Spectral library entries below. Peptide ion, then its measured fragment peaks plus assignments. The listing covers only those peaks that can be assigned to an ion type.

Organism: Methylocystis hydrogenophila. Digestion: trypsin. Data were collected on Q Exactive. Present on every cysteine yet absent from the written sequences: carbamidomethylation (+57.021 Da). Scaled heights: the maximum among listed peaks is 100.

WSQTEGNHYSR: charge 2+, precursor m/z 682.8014
101.072,32 "imm(Q)"
110.072,7 "imm(H)"
159.092,97 "imm(W)"
175.119,22 "y(1)+"
216.098,11 "int(SQ)"
230.115,6 "int(QT)"
246.124,8 "a(2)+"
262.151,22 "y(2)+"
274.119,13 "b(2)+"
367.176,3 "y(6)++"
384.167,12 "b(3)-H2O+"
385.153,3 "b(3)-NH3+"
425.215,27 "y(3)+"
482.216,11 "y(8)++"
485.218,7 "b(4)-H2O+"
503.226,4 "b(4)+"
537.241,25 "y(9)-H2O++"
537.736,50 "y(9)-NH3++"
546.247,13 "y(9)++"
562.274,17 "y(4)+"
580.764,11 "y(10)-H2O++"
589.764,46 "y(10)++"
673.795,16 "prec-H2O++"
674.291,100 "prec-NH3++"
676.320,11 "y(5)+"
733.337,50 "y(6)+"
844.379,3 "y(7)-H2O+"
862.379,42 "y(7)+"
963.427,87 "y(8)+"
1073.474,4 "y(9)-H2O+"
1074.459,11 "y(9)-NH3+"
1091.484,41 "y(9)+"
1178.520,48 "y(10)+"
Est. probability: 99%

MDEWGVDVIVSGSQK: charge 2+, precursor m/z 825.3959
129.102,25 "y(1)-H2O+"
130.086,7 "y(1)-NH3+"
147.113,12 "y(1)+"
159.092,37 "imm(W)"
187.108,7 "int(VS)"
219.080,13 "a(2)+"
244.109,8 "int(WG)"
245.077,20 "int(DE)"
247.075,60 "b(2)+"
258.144,6 "y(2)-NH3+"
288.135,8 "int(EW-CO)"
316.130,7 "int(EW)"
328.187,4 "int(DVI)"
362.203,9 "y(3)+"
371.194,4 "int(GVDV)"
376.117,77 "b(3)+"
419.226,18 "y(4)+"
431.157,9 "int(DEW)"
458.206,7 "int(WGVD)"
488.180,11 "int(DEWG)"
506.259,45 "y(5)+"
534.202,10 "a(4)+"
562.198,14 "b(4)+"
605.326,43 "y(6)+"
619.216,16 "b(5)+"
718.290,7 "b(6)+"
718.410,37 "y(7)+"
817.487,19 "y(8)+"
932.508,70 "y(9)+"
1031.575,25 "y(10)+"
1088.597,100 "y(11)+"
1274.682,24 "y(12)+"
1403.712,6 "y(13)+"
Est. probability: 99%

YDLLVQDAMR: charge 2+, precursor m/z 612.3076
86.097,64 "imm(L/I)"
88.040,3 "imm(D)"
101.071,2 "imm(Q)"
136.076,48 "imm(Y)"
158.093,2 "y(1)-NH3+"
175.119,13 "y(1)+"
185.165,3 "int(LV-CO)"
199.180,10 "int(LL-CO)"
201.124,4 "int(DL-CO)"
213.160,3 "int(LV)"
227.175,11 "int(LL)"
228.135,2 "int(VQ)"
229.118,5 "int(DL)"
251.103,21 "a(2)+"
279.097,62 "b(2)+"
306.159,3 "y(2)+"
342.202,9 "int(DLL)"
360.175,2 "y(6)++"
364.188,5 "a(3)+"
377.196,20 "y(3)+"
392.182,48 "b(3)+"
477.270,6 "a(4)+"
492.222,14 "y(4)+"
505.263,5 "b(4)+"
602.275,4 "y(5)-H2O+"
603.253,5 "y(5)-NH3+"
620.282,55 "y(5)+"
702.330,2 "y(6)-NH3+"
719.350,100 "y(6)+"
832.434,54 "y(7)+"
945.518,29 "y(8)+"
1060.546,15 "y(9)+"
Est. probability: 99%